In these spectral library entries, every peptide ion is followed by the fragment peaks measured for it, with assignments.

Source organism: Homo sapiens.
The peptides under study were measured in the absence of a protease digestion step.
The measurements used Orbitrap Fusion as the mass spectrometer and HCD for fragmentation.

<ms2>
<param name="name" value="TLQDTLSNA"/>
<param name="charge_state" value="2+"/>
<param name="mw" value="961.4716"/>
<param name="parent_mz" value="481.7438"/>
<mz>84.044 84.081 86.096 87.055 90.055 101.071 102.055 110.071 118.086 124.039 129.102 143.118 157.134 169.134 170.045 173.486 180.102 187.071 187.144 197.129 202.082 204.098 215.139 227.067 228.098 242.150 244.093 256.093 261.127 274.104 284.161 291.130 312.155 327.130 328.114 336.682 343.197 345.140 371.192 380.198 395.193 404.214 413.203 428.214 430.277 440.215 458.225 472.738 473.232 541.263 543.362 559.272 588.347 614.398 654.346 672.356 701.430 723.365 741.376 748.346 759.388 856.405 873.431 874.415</mz>
<intensity>118 108 999 240 100 206 62 55 43 75 70 58 49 67 84 64 325 154 614 45 109 213 224 74 75 53 103 56 80 234 40 178 42 161 47 46 71 59 44 46 45 54 50 64 86 48 117 83 128 95 80 219 52 52 139 213 317 41 88 95 91 52 42 164</intensity>
<label>"immonium Q-NH3" "" "immonium L/I" "immonium N" "y1" "immonium Q" "" "" "" "" "" "" "" "" "" "" "" "y2-NH3" "a2" "b2-H2O" "internal SN" "y2" "b2" "" "" "internal LQ" "internal QD" "" "" "y3-NH3" "" "y3" "" "internal QDT-H2O" "" "" "b3" "internal QDT" "" "" "" "y4" "" "" "" "b4-H2O" "b4" "precursor-H2O²⁺" "precursor-NH3²⁺" "b5-H2O" "" "b5" "" "" "b6-H2O" "b6" "" "" "b7-H2O" "y7" "b7" "b8-NH3" "b8" ""</label>
</ms2>
How sure: 95%

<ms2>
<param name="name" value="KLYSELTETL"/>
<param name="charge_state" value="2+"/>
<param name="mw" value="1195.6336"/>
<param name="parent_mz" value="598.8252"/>
<mz>86.096 102.055 120.081 129.102 132.102 136.076 146.582 146.590 146.598 146.606 146.615 146.624 146.632 146.639 146.647 166.053 185.092 187.144 197.129 197.165 199.181 201.123 203.103 213.087 215.139 217.082 231.098 233.150 242.187 243.134 326.172 330.167 344.182 362.135 362.192 380.146 405.250 409.225 445.230 463.240 473.747 485.242 492.282 493.230 510.768 524.273 533.278 576.256 580.814 589.820 606.951 621.325 627.359 653.341 716.399 734.409 817.447 835.456 869.420 946.487 964.498 966.541 1047.535 1065.547</mz>
<intensity>503 146 113 356 504 179 47 64 128 190 325 156 91 52 46 73 54 123 47 80 49 57 44 92 143 64 100 806 61 49 80 46 87 60 78 61 144 54 79 106 64 51 64 60 80 141 507 48 96 796 50 230 56 78 45 343 152 291 44 119 999 44 135 479</intensity>
<label>"immonium L/I" "immonium E" "" "" "y1" "immonium Y" "" "" "" "" "" "" "" "" "" "" "" "" "" "" "" "" "internal TE-CO" "internal TE-H2O" "y2-H2O" "internal SE" "internal TE" "y2" "b2" "internal EL" "" "internal SEL" "y3-H2O" "internal YSE-H2O" "y3" "internal YSE" "b3" "b7-H2O²⁺" "y4-H2O" "y4" "b8-H2O²⁺" "" "b4" "internal LYSE" "" "b9-H2O²⁺" "b9²⁺" "" "" "precursor-H2O²⁺" "" "b5" "" "" "b6-H2O" "b6" "b7-H2O" "b7" "" "b8-H2O" "b8" "" "b9-H2O" "b9"</label>
</ms2>
How sure: 99%

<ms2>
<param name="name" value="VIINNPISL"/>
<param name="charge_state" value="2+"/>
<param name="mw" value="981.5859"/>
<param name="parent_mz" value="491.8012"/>
<mz>86.096 87.055 120.081 132.102 143.118 173.129 173.482 183.149 185.165 201.124 211.144 213.160 219.134 228.135 229.094 265.155 276.111 280.166 298.177 310.213 325.151 325.188 326.146 326.195 326.244 328.162 342.178 368.190 368.740 382.738 391.193 408.191 417.248 419.704 422.204 426.254 429.271 432.711 439.231 440.287 441.247 441.717 469.238 479.229 509.309 521.273 524.320 535.289 537.304 552.315 554.331 634.356 636.304 639.347 651.382 664.299 678.438 719.445 736.472 747.440 764.466 770.440 833.488 851.498</mz>
<intensity>884 47 42 417 31 190 35 170 363 107 62 284 999 110 75 46 85 37 58 33 42 33 31 82 54 34 119 44 145 129 43 38 32 36 48 101 189 36 41 59 63 222 31 33 69 35 37 33 117 43 478 81 54 46 142 34 30 33 44 123 439 61 85 74</intensity>
<label>"immonium L/I" "immonium N" "" "y1" "" "" "" "internal PI-CO" "a2" "y2-H2O" "internal PI" "b2" "y2" "internal IN" "internal NN" "" "" "internal PIS-H2O" "internal PIS" "" "" "internal NPI" "internal NNP" "" "b3" "" "internal INN" "" "" "" "" "" "" "" "" "" "y4" "" "internal INNP" "b4" "" "" "" "" "" "" "" "" "b5-NH3" "" "b5" "b6-NH3" "" "y6-H2O" "b6" "" "" "" "a7" "b7-NH3" "b7" "y7" "b8-H2O" "b8"</label>
</ms2>
How sure: 99%

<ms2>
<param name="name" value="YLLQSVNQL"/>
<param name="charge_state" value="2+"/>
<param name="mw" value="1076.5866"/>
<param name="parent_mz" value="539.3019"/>
<mz>84.045 84.081 86.094 86.097 87.056 101.072 120.082 129.103 132.078 132.103 136.071 136.077 159.114 185.167 187.110 197.131 198.090 199.183 216.100 226.085 242.153 243.112 243.137 249.163 260.164 277.121 277.158 294.148 297.159 298.143 301.155 311.175 329.186 332.165 339.170 355.239 357.181 374.208 390.244 407.271 409.729 418.243 429.215 445.250 473.759 518.304 522.282 526.258 530.302 530.796 543.285 558.336 560.311 587.326 605.337 670.362 686.396 688.371 704.406 784.429 801.449 818.451 929.489 946.511</mz>
<intensity>270 113 101 999 161 276 54 149 117 404 75 888 97 61 62 116 62 66 60 136 433 271 199 777 170 55 737 102 58 85 58 173 81 97 257 57 250 485 236 63 72 94 135 143 277 457 161 55 118 328 116 136 292 87 154 78 203 129 390 78 116 190 81 322</intensity>
<label>"immonium Q-NH3" "" "" "immonium L/I" "immonium N" "immonium Q" "" "" "" "y1" "" "immonium Y" "internal SV-CO" "" "internal SV" "" "internal QS-H2O" "" "internal QS" "" "y2-H2O" "internal NQ" "y2-NH3" "a2" "y2" "" "b2" "" "" "" "internal SVN" "internal LQS-H2O" "internal LQS" "" "" "internal LLQ" "y3-NH3" "y3" "b3" "" "" "" "internal QSVN" "" "" "b4" "" "" "precursor-H2O²⁺" "precursor-NH3²⁺" "y5-NH3" "" "y5" "b5-H2O" "b5" "y6-H2O" "b6-H2O" "y6" "b6" "y7-NH3" "y7" "b7" "b8-NH3" "b8"</label>
</ms2>
How sure: 99%